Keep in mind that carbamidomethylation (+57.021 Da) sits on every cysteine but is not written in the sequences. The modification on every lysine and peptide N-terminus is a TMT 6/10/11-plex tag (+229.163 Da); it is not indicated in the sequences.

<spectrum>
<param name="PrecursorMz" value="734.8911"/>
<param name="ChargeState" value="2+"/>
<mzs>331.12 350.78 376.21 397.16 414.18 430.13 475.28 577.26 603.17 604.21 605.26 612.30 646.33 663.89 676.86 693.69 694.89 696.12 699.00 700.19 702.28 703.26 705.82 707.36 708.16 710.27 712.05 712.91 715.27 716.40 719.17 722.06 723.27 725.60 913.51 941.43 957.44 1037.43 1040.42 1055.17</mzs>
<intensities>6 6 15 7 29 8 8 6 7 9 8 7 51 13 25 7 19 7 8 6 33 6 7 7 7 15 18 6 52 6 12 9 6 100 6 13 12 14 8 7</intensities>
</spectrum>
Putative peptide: TVFS(ph)PTLPAAR
Confidence: 98%
Close rivals: none
Modifications: phosphorylation on S4 | Formula: C61[13C]4H107N15[15N]O20P | Calculated mass: 1467.7690 Da | Bonds covered: 4 of 10 | Precursor neutral mass: 1467.768 Da | Order taken from the database: S4-L7, P8-R11
Peak assignments:
mz,ion
331.12,b1
397.16,y4-17
414.18,y4
430.13,b2
577.26,b3
646.33,b4-98
707.36,y7-18
941.43,y9-98
957.44,b7-98
1037.43,b7-18
1040.42,y10-98

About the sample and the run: The sample originates from Homo sapiens. What were the spectra measured on? Orbitrap Fusion. MS2 resolution: low (0.5 m/z tolerance).